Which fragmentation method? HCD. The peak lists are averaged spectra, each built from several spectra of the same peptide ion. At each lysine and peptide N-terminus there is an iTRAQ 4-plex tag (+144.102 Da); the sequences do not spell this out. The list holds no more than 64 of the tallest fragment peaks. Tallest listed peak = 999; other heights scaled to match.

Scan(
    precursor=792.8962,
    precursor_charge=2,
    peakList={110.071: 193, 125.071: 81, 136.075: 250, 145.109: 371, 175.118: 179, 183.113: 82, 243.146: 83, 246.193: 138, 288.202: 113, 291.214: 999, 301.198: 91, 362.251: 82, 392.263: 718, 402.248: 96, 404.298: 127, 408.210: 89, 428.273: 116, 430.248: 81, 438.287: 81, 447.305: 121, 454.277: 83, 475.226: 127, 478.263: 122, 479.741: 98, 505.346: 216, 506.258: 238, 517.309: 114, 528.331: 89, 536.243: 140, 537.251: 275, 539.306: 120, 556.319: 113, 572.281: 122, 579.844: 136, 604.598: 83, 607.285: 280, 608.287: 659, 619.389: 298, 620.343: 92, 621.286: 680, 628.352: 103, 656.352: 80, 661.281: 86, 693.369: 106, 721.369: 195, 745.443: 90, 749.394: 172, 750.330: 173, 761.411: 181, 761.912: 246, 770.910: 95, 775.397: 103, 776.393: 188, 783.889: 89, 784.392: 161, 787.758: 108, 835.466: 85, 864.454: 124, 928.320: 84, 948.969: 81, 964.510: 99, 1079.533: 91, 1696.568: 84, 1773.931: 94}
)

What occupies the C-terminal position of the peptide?
Lysine (K).

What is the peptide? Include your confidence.
MMVDESENITK
Match probability: 99%
Other contenders: none

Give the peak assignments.
145.109: cleaved tag
291.214: y1
392.263: y2
478.263: a3
505.346: y3
506.258: b3
619.389: y4
621.286: b4
750.330: b5
783.889: prec-H2O^2+
784.392: prec-H2O^2+ isotope
835.466: y6
964.510: y7
1079.533: y8